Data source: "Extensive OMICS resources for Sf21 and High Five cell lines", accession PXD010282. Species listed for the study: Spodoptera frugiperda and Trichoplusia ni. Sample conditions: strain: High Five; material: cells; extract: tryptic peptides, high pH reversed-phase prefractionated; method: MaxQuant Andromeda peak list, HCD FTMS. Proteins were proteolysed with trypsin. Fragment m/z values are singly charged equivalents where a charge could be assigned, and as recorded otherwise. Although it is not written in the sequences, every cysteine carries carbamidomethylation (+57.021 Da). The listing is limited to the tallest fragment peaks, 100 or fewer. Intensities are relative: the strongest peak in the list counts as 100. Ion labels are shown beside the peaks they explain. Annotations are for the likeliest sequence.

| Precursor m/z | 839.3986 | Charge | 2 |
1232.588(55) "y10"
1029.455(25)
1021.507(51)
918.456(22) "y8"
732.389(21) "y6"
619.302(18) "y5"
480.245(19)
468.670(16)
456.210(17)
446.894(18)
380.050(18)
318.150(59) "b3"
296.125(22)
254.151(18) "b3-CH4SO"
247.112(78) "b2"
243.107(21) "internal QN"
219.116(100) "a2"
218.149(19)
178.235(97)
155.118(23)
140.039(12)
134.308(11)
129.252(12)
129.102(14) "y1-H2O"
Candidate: M(ox)VAQWQADLQNETK
ID confidence: 90%
Chemical formula: C71H112N20O25S | Monoisotopic mass: 1676.7828 Da | Bonds covered: 6 of 13 | Measured neutral mass: 1676.783 Da | Residues whose order the peaks leave open: M1-V2, W5-Q6, A7-D8, Q10-K14